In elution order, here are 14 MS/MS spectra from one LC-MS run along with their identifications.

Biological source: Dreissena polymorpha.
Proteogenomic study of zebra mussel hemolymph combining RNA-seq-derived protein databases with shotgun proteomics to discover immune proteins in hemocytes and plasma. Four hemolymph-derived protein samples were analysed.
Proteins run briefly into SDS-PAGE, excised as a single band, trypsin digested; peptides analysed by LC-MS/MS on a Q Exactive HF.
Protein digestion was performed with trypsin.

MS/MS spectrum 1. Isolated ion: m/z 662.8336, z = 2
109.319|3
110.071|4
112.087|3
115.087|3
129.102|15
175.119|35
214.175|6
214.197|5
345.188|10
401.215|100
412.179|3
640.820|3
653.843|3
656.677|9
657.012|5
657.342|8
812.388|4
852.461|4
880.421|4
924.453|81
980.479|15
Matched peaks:
175.119  y1
401.215  y3
812.388  y7
980.479  y9
345.188  b3
924.453  b9
412.179  PQAD internal
112.087  imm R-NH3
Best hit: TSRPAPQADPER
Match confidence: probable, 90%
Not ruled out: -
Formula: C54H89N19O20
Source protein: non-specific serine/threonine protein kinase (DPMN_129770, A0A9D4K0U8)
Residues the ladder does not order: T1-R3, P4-A5, P6-D9, P10-E11

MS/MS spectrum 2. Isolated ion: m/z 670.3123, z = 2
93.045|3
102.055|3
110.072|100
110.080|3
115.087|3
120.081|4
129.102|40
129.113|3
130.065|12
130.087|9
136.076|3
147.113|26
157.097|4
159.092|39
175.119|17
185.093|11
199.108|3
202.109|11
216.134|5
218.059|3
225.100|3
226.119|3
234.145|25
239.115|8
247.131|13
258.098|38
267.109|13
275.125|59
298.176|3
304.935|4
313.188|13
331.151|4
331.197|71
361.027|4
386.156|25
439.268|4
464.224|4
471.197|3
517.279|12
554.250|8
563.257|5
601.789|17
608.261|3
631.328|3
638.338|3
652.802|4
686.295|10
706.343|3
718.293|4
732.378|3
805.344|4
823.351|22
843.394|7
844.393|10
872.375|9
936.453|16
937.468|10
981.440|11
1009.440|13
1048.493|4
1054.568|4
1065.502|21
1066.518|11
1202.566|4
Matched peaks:
147.113  y1
234.145  y2
331.197  y3
517.279  y4
631.328  y5
732.378  y6
936.453  y8
1065.502  y9
1202.566  y10
601.789  y10++
275.125  b2
608.261  b5
823.351  b7
1009.440  b8
129.102  y1-H2O
130.087  y1-NH3
216.134  y2-H2O
313.188  y3-H2O
1048.493  y9-NH3
386.156  b3-H2O
805.344  b7-H2O
247.131  a2
981.440  a8
157.097  PS-CO internal
185.093  PS internal
239.115  HE-CO internal
267.109  HE internal
471.197  HEGF internal
102.055  imm E
110.072  imm H
120.081  imm F
159.092  imm W
Best hit: HHEGFTNWPSK
Match confidence: secure, 99%
Not ruled out: -
Formula: C61H82N18O17
Residues the ladder does not order: G4-F5

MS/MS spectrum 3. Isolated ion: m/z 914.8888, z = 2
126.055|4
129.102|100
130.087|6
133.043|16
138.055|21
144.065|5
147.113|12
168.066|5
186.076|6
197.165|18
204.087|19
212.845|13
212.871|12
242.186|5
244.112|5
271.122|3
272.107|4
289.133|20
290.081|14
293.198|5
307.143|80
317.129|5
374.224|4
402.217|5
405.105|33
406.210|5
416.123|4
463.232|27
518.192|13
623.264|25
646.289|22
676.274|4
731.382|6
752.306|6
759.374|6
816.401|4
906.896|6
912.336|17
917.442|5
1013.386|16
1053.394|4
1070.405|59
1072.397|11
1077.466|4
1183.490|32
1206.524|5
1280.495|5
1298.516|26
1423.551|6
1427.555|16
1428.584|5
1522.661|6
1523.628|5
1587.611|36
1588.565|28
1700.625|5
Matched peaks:
147.113  y1
307.143  y2
406.210  y3
463.232  y4
623.264  y5
752.306  y6
912.336  y7
1013.386  y8
1070.405  y9
1183.490  y10
1298.516  y11
1427.555  y12
1587.611  y13
242.186  b2
402.217  b3
646.289  b5
759.374  b6
816.401  b7
917.442  b8
1077.466  b9
1206.524  b10
1423.551  b12
129.102  y1-H2O
130.087  y1-NH3
289.133  y2-H2O
1053.394  y9-NH3
1280.495  y11-H2O
374.224  a3
290.081  C[Carbamidomethyl]E internal
317.129  C[Carbamidomethyl]GV internal
405.105  C[Carbamidomethyl]ED internal
518.192  IC[Carbamidomethyl]ED internal
133.043  imm C(cam)
Best hit: KIC[Carbamidomethyl]EDLGTC[Carbamidomethyl]EC[Carbamidomethyl]GVC[Carbamidomethyl]K
Match confidence: secure, 99%
Not ruled out: -
Formula: C71H121N21O27S4
Source protein: Integrin beta (DPMN_058426, A0A9D4HFH2)
Residues the ladder does not order: K1-I2

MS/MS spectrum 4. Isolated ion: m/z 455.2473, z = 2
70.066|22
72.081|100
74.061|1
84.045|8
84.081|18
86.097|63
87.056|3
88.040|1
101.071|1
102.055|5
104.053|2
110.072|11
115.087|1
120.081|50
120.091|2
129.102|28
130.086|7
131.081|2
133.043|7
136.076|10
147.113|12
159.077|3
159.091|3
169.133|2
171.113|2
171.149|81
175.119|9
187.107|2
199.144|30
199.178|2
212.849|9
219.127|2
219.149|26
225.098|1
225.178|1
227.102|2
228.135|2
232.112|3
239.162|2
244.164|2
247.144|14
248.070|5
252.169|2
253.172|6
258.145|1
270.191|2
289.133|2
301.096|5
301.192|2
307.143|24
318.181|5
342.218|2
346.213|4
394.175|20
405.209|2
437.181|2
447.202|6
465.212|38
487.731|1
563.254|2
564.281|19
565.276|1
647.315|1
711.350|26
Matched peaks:
147.113  y1
307.143  y2
394.175  y3
465.212  y4
564.281  y5
711.350  y6
199.144  b2
346.213  b3
129.102  y1-H2O
130.086  y1-NH3
289.133  y2-H2O
447.202  y4-H2O
171.149  a2
131.081  AS-CO internal
159.077  AS internal
171.113  VA internal
219.149  VF-CO internal
247.144  VF internal
248.070  SC[Carbamidomethyl] internal
258.145  VAS internal
318.181  FVA internal
72.081  imm V
84.081  imm K-NH3
120.081  imm F
133.043  imm C(cam)
Best hit: VVFVASC[Carbamidomethyl]K
Match confidence: secure, 99%
Not ruled out: -
Formula: C41H68N10O11S
Residues the ladder does not order: none

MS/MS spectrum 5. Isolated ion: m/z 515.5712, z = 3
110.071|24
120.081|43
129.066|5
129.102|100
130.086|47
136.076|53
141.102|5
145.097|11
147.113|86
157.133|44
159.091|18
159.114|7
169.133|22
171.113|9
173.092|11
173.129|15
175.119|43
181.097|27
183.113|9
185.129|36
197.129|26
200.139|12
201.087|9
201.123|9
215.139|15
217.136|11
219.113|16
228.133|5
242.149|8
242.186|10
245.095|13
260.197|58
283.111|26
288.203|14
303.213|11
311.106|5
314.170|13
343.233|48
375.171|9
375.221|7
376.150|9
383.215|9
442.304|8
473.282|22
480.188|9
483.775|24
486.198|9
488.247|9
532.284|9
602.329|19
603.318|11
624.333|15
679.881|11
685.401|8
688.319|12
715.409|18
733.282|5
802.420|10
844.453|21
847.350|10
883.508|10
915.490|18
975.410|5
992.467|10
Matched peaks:
147.113  y1
260.197  y2
375.221  y3
992.467  y8
311.106  b2
129.102  y1-H2O
130.086  y1-NH3
242.186  y2-H2O
376.150  b3-CH4SO
847.350  b7-CH4SO
283.111  a2
375.171  MKD internal
136.076  imm Y
Best hit: M[Oxidation]YELNDEMKDIK
Match confidence: probable, 90%
Not ruled out: -
Formula: C65H105N15O24S2
Source protein: succinate dehydrogenase (DPMN_021450, A0A9D4NM66)
Residues the ladder does not order: M1-Y2, E3-L4, N5-K9
Likely interfering peptide: M[Oxidation]PTGWVPVK, 2+, precursor 515.77. Ions: b2 245.095, y3 343.233, y4 442.304, y6 685.401, y8 883.508

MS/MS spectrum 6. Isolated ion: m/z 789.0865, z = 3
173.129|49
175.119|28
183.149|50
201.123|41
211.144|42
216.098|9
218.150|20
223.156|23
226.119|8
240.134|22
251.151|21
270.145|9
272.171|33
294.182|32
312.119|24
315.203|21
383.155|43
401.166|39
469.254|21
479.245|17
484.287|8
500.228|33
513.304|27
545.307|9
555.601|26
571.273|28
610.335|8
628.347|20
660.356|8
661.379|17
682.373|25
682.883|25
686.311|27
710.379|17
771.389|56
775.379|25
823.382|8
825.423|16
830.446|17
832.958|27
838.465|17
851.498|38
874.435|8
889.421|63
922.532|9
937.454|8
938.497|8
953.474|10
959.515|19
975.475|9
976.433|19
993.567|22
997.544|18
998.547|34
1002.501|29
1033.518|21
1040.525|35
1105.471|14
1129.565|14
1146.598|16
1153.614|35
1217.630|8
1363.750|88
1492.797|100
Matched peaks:
218.150  y2
710.379  y6
838.465  y7
1040.525  y9
1153.614  y10
1363.750  y12
682.373  y12++
484.287  b5
628.347  b7
775.379  b8
889.421  b9
1002.501  b10
201.123  y2-NH3
240.134  b2-NH3
610.335  b7-H2O
825.423  b9-CH4SO
Best hit: KQGGLGSM[Oxidation]NIPILSDKTYDIAK
Match confidence: probable, 90%
Not ruled out: -
Formula: C103H173N27O34S
Source protein: Thioredoxin peroxidase (DPMN_083120, A0A9D4BHY5)
Residues the ladder does not order: K1-L5, G6-S7, P11-I12, S14-D15, T17-I20, A21-K22

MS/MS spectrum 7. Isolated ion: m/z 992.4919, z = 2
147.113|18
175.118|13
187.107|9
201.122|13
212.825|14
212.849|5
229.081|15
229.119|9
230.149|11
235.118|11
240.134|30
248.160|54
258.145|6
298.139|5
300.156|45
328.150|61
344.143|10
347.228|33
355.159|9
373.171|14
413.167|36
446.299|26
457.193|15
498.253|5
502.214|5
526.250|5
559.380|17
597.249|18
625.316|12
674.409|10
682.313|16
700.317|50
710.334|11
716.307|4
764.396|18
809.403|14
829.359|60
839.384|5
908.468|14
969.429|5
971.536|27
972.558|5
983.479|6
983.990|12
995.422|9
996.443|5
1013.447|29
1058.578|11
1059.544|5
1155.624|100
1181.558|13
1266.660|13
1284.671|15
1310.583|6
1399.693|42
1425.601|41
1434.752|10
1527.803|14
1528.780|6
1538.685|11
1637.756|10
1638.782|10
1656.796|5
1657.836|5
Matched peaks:
147.113  y1
248.160  y2
347.228  y3
446.299  y4
559.380  y5
674.409  y6
971.536  y9
1058.578  y10
1155.624  y11
1284.671  y12
1399.693  y13
1527.803  y14
764.396  y14++
229.081  b2
328.150  b3
457.193  b4
700.317  b6
829.359  b7
1013.447  b9
1310.583  b12
1425.601  b13
1538.685  b14
1637.756  b15
230.149  y2-H2O
1266.660  y12-H2O
682.313  b6-H2O
995.422  b9-H2O
300.156  a3
983.479  parent-H2O++
983.990  parent-NH3++
201.122  VT internal
229.119  VE internal
240.134  EK-H2O internal
258.145  EK internal
298.139  PAE internal
344.143  DVE internal
355.159  EKD-H2O internal
373.171  EKD internal
413.167  PAED internal
502.214  EKDE internal
526.250  PAEDI internal
597.249  PSPAED internal
625.316  PAEDIV internal
Best hit: [Acetyl]-ADVEKDEPSPAEDIVVTK
Match confidence: secure, 99%
Not ruled out: -
Formula: C85H138N20O34
Source protein: Peptidase M24 domain-containing protein (DPMN_031729, A0A9D4M2N9)
Residues the ladder does not order: A1-D2, P10-E12

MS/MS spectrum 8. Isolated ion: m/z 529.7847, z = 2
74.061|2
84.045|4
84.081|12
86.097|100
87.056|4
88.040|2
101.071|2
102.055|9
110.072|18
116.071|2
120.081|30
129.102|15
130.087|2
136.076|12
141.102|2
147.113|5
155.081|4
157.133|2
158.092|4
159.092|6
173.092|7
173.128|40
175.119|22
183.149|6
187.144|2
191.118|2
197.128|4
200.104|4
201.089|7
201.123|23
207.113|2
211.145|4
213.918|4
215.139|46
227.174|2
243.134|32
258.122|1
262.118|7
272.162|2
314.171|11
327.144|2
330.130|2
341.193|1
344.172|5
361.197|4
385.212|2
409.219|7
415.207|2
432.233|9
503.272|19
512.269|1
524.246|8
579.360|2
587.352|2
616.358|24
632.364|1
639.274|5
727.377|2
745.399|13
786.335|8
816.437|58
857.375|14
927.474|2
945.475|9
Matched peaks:
175.119  y1
361.197  y2
432.233  y3
503.272  y4
616.358  y5
745.399  y6
816.437  y7
945.475  y8
243.134  b2
314.171  b3
158.092  y1-NH3
344.172  y2-NH3
415.207  y3-NH3
927.474  y8-H2O
215.139  a2
173.092  EA-CO internal
201.089  EA internal
258.122  AW internal
330.130  EAE internal
84.045  imm E-H2O
86.097  imm L/I
102.055  imm E
159.092  imm W
Best hit: LEAELAAWR
Match confidence: secure, 99%
Not ruled out: -
Formula: C48H75N13O14
Source protein: Kinesin-like protein (DPMN_149554, A0A9D4FG70)
Residues the ladder does not order: none

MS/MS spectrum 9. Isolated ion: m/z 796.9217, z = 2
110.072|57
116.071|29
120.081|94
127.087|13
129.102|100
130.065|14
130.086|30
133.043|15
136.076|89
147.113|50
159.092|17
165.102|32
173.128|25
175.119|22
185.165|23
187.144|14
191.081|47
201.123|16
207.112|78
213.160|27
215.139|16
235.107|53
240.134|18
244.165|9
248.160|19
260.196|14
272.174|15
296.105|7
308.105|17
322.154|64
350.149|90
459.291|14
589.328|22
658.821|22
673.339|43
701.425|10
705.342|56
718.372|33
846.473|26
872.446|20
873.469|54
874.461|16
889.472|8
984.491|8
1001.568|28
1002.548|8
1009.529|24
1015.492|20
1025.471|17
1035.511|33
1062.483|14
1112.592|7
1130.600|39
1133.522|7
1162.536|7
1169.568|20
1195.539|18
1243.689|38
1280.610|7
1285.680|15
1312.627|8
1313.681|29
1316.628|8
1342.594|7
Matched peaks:
147.113  y1
260.196  y2
459.291  y4
701.425  y6
873.469  y8
1001.568  y9
1130.600  y10
1243.689  y11
350.149  b2
129.102  y1-H2O
130.086  y1-NH3
1112.592  y10-H2O
1316.628  b11-NH3
658.821  b11-NH3++
322.154  a2
136.076  imm Y
159.092  imm W
Best hit: YWIEKGDLEQALK
Match confidence: secure, 99%
Not ruled out: -
Formula: C74H113N17O22
Source protein: MICOS complex subunit MIC60 (DPMN_163049, A0A9D4EQH3)
Residues the ladder does not order: Y1-W2, G6-D7, L8-E9, Q10-A11

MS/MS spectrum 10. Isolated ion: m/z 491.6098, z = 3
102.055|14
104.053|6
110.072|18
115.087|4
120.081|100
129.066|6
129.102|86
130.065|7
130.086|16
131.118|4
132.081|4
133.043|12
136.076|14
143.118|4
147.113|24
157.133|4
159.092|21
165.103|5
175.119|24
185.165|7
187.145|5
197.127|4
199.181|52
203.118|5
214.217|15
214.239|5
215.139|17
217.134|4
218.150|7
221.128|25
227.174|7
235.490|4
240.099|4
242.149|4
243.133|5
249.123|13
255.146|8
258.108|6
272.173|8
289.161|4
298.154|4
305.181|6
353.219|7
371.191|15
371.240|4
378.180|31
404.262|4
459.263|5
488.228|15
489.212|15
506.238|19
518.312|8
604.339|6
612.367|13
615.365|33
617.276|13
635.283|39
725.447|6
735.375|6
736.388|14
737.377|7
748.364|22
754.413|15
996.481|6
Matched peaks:
147.113  y1
218.150  y2
378.180  y3
506.238  y4
635.283  y5
748.364  y6
612.367  b5
725.447  b6
129.102  y1-H2O
130.086  y1-NH3
488.228  y4-H2O
489.212  y4-NH3
617.276  y5-H2O
371.191  LQE internal
102.055  imm E
133.043  imm C(cam)
Best hit: LKLQELLEQC[Carbamidomethyl]AK
Match confidence: secure, 98%
Not ruled out: -
Formula: C64H113N17O20S
Source protein: Oxysterol-binding protein (DPMN_100244, A0A9D4LFJ3)
Residues the ladder does not order: L1-E5

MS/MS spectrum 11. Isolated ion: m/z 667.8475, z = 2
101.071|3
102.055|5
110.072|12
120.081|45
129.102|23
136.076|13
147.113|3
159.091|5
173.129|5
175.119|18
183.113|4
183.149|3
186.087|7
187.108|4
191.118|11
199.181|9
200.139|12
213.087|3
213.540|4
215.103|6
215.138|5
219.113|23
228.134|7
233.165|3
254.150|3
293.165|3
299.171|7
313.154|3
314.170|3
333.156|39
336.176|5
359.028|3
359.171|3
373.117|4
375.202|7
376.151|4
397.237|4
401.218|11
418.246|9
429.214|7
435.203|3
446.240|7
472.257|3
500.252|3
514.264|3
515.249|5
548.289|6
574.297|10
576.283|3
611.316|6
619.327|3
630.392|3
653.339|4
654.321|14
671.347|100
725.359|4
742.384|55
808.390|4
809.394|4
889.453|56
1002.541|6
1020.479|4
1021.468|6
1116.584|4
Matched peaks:
175.119  y1
574.297  y5
671.347  y6
336.176  y6++
742.384  y7
889.453  y8
1002.541  y9
1116.584  y10
219.113  b2
333.156  b3
446.240  b4
653.339  y6-H2O
654.321  y6-NH3
725.359  y7-NH3
429.214  b4-NH3
576.283  b5-NH3
191.118  a2
418.246  a4
186.087  AN internal
200.139  NL-CO internal
228.134  NL internal
299.171  ANL internal
375.202  NLF internal
101.071  imm Q
120.081  imm F
Best hit: FANLFAPPSQSR
Match confidence: secure, 99%
Not ruled out: -
Formula: C61H91N17O17
Source protein: Uncharacterized protein (DPMN_059917, A0A9D4HH28)
Residues the ladder does not order: F1-A2, P8-S11

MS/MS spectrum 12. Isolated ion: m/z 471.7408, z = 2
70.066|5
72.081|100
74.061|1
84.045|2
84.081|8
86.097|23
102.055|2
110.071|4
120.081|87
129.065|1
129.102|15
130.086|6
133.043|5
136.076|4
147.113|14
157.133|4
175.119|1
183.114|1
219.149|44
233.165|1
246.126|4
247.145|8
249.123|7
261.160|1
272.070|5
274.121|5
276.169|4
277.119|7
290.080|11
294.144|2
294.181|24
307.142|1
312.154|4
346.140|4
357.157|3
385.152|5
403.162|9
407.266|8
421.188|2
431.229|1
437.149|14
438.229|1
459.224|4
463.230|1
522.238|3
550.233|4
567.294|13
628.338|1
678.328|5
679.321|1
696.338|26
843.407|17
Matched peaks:
147.113  y1
294.181  y2
407.266  y3
567.294  y4
696.338  y5
843.407  y6
247.145  b2
129.102  y1-H2O
130.086  y1-NH3
276.169  y2-H2O
678.328  y5-H2O
219.149  a2
463.230  parent-NH3++
233.165  LF-CO internal
246.126  C[Carbamidomethyl]L-CO internal
249.123  FE-CO internal
261.160  LF internal
272.070  EC[Carbamidomethyl]-H2O internal
274.121  C[Carbamidomethyl]L internal
277.119  FE internal
290.080  EC[Carbamidomethyl] internal
385.152  EC[Carbamidomethyl]L-H2O internal
403.162  EC[Carbamidomethyl]L internal
421.188  C[Carbamidomethyl]LF internal
437.149  FEC[Carbamidomethyl] internal
550.233  FEC[Carbamidomethyl]L internal
72.081  imm V
84.045  imm E-H2O
84.081  imm K-NH3
86.097  imm L/I
102.055  imm E
120.081  imm F
133.043  imm C(cam)
Best hit: VFEC[Carbamidomethyl]LFK
Match confidence: secure, 99%
Not ruled out: -
Formula: C45H67N9O11S
Residues the ladder does not order: none

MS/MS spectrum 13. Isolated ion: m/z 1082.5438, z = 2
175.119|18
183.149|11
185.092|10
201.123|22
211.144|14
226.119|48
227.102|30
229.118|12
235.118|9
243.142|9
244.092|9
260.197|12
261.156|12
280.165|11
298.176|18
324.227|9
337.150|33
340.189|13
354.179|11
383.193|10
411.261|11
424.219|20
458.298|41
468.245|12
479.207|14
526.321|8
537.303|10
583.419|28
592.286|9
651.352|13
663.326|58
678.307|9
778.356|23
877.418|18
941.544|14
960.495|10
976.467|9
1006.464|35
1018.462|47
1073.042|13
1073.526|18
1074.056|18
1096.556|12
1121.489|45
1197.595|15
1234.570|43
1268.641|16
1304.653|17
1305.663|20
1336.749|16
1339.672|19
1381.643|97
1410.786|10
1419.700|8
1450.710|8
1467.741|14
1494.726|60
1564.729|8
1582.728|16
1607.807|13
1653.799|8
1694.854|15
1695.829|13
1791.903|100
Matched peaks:
261.156  y2
424.219  y3
537.303  y4
1096.556  y9
1197.595  y10
1268.641  y11
1339.672  y12
1467.741  y13
229.118  b2
1450.710  y13-NH3
201.123  a2
1073.526  parent-H2O++
Best hit: DLEPEIQAATSEETLIYNK
Match confidence: probable, 90%
Not ruled out: -
Formula: C94H150N22O36
Source protein: Sidoreflexin (DPMN_164684, A0A9D4IVV3)
Residues the ladder does not order: D1-L2, E3-I6, S11-L15, N18-K19
Likely interfering peptide: ENKPSIIFIDEVDALC[Carbamidomethyl]GSR, 2+, precursor 1082.04. Ions: y1 175.119, b2 244.092, y4 479.207, y5 592.286, y6 663.326, y7 778.356, y8 877.418, y9 1006.464, y10 1121.489, y11 1234.570, y12 1381.643, y13 1494.726, y14 1607.807, y16 1791.903

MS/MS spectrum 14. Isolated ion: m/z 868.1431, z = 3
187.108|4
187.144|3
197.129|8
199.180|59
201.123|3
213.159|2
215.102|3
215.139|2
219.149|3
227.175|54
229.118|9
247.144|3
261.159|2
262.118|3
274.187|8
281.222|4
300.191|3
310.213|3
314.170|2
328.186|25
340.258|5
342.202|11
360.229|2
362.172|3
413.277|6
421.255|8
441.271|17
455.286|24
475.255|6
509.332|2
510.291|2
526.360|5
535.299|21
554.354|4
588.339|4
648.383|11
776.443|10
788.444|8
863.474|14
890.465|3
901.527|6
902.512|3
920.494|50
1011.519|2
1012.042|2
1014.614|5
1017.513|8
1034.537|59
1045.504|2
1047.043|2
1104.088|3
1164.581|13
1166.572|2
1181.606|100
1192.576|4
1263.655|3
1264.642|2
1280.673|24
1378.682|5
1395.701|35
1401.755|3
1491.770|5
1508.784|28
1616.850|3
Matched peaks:
788.444  y6
901.527  y7
1014.614  y8
1401.755  y11
1616.850  y13
890.465  y14++
1011.519  y16++
1047.043  y17++
201.123  b2
Best hit: SLPVLAEIYSQC[Carbamidomethyl]NLLITTRPWK
Match confidence: probable, 90%
Not ruled out: -
Formula: C119H192N30O33S
Source protein: Uncharacterized protein (DPMN_185132, A0A9D4DLL6)
Residues the ladder does not order: S1-L2, P3-L5, E7-I8, S10-Q11, C12-L14, T17-K22